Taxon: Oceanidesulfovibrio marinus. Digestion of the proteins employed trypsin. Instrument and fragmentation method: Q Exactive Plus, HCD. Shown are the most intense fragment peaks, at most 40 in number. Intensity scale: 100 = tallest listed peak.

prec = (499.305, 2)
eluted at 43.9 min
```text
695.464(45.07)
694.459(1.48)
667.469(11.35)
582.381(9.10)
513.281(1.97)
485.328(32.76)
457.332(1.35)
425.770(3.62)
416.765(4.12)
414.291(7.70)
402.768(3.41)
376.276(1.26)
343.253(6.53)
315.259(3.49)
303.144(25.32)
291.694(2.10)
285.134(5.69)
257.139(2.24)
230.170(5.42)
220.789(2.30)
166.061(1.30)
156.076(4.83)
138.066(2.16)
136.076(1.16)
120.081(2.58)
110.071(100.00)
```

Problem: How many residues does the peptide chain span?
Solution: Residues: 7.

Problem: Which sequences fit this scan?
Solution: (+229.16)-IAAPLHF [99%]

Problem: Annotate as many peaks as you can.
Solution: [(110.071, "immonium H"), (120.081, "immonium F"), (230.170, "intact tag"), (285.134, "y2-H2O+"), (303.144, "y2+"), (315.259, "a1+"), (343.253, "b1+"), (414.291, "b2+"), (416.765, "b6++"), (457.332, "a3+"), (485.328, "b3+"), (513.281, "y4+"), (582.381, "b4+"), (667.469, "a5+"), (695.464, "b5+")]